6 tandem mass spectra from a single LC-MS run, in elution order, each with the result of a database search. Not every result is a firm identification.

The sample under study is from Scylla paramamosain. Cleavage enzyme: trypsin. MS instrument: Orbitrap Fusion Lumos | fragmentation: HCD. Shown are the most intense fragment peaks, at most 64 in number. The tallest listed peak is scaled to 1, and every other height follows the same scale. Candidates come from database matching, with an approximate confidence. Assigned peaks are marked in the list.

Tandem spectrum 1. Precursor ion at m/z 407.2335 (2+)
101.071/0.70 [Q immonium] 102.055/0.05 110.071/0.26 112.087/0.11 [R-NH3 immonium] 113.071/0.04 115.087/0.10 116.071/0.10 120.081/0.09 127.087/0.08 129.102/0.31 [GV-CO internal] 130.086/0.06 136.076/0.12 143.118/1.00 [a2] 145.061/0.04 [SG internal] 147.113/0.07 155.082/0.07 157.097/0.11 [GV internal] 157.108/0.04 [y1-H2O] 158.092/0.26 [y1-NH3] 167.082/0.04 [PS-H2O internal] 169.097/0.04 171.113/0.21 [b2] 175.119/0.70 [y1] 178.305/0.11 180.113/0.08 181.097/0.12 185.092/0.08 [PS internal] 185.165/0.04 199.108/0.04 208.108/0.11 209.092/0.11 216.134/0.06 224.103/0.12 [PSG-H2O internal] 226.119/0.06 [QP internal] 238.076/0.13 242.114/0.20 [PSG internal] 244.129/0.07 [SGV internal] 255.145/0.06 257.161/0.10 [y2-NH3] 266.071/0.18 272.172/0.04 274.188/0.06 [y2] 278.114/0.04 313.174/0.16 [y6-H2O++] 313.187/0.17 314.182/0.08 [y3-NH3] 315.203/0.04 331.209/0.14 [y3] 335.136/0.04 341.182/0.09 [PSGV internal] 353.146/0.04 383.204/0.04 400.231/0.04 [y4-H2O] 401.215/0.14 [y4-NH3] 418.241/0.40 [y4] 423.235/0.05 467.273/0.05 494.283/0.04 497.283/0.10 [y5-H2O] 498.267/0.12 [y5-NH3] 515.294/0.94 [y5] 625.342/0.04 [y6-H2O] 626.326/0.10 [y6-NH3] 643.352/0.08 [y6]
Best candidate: GLQPSGVR, very high

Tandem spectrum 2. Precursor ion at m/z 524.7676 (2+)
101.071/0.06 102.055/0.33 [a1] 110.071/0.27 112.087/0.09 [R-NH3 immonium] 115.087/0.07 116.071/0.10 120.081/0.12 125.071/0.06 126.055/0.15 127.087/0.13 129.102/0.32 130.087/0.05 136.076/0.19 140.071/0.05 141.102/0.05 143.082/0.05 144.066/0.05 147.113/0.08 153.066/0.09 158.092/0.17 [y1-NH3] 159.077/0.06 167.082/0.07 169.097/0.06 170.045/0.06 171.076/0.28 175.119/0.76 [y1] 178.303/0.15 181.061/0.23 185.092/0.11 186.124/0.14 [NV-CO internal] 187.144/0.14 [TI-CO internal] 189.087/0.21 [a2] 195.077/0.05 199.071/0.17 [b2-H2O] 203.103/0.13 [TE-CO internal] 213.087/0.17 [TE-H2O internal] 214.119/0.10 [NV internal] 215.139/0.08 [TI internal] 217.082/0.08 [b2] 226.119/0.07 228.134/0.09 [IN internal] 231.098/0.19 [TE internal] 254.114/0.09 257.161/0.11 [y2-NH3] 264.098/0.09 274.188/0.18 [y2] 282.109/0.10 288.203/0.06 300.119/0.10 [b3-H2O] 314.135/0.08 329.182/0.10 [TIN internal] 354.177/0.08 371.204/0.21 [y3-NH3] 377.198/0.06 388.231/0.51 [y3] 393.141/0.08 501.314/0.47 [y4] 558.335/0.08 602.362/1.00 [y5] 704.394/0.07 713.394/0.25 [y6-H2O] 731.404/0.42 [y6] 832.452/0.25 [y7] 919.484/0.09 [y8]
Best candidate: ESTETINVR, very high

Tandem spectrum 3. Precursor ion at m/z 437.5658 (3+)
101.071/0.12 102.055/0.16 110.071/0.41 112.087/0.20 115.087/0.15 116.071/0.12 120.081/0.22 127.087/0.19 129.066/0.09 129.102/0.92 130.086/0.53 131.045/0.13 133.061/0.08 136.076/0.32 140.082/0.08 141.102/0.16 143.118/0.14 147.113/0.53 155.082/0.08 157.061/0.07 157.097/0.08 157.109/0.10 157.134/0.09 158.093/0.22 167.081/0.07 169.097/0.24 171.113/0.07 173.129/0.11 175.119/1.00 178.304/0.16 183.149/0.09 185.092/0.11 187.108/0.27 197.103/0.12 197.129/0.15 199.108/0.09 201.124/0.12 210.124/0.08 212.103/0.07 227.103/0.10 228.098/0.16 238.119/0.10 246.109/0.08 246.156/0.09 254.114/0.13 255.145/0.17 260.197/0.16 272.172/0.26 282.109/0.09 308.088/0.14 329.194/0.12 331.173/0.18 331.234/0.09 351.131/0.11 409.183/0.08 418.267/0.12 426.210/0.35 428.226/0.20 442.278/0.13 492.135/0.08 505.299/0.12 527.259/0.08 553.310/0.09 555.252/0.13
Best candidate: unassigned

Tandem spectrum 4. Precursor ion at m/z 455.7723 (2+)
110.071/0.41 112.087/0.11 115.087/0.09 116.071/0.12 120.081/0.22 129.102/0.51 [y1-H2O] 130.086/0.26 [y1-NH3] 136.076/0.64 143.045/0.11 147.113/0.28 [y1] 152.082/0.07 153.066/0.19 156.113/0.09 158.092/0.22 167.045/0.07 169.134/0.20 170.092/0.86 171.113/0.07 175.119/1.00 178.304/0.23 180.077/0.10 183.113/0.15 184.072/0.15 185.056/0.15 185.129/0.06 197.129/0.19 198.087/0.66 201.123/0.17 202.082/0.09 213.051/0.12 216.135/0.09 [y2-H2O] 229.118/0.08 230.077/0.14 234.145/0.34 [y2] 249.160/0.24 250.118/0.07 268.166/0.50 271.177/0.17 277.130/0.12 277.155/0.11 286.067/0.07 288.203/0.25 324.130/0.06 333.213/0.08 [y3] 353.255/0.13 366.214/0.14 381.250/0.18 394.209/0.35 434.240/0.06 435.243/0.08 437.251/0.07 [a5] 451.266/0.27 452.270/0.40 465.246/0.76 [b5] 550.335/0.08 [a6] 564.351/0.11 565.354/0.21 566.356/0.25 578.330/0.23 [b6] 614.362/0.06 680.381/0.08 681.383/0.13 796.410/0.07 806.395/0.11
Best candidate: NGVPPIVSK, low

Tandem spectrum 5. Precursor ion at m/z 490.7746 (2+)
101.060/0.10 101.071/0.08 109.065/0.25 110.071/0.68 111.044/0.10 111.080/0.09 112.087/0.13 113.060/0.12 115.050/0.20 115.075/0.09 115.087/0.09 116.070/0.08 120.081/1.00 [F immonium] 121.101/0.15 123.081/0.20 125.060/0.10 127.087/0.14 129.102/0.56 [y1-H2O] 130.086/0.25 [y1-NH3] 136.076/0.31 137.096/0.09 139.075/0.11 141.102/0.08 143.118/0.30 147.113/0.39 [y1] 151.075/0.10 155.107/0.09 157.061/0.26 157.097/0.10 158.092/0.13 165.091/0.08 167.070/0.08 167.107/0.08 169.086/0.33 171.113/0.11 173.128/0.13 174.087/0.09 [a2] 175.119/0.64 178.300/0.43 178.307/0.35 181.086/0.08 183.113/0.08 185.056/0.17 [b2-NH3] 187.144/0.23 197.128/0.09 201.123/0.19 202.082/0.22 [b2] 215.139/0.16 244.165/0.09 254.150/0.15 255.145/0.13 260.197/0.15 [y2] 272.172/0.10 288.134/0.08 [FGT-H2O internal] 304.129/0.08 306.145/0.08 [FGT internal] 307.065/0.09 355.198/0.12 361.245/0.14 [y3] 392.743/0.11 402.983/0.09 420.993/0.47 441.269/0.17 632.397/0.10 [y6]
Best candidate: SNFGTLTLK, moderate

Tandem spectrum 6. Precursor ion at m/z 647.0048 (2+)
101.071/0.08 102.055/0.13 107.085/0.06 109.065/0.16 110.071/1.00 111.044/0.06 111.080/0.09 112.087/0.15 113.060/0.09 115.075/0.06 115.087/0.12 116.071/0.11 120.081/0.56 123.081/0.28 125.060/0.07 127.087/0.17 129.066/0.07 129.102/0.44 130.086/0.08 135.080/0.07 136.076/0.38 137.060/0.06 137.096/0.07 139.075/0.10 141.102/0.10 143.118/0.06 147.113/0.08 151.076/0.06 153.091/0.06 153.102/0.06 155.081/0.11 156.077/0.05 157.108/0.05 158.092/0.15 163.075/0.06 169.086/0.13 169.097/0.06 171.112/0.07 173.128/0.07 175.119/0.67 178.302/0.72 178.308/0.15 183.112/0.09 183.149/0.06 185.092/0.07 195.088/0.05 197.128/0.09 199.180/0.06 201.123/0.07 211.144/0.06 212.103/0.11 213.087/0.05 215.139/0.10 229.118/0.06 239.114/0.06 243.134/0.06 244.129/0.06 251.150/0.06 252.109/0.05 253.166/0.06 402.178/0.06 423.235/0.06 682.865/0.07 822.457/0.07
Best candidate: no confident match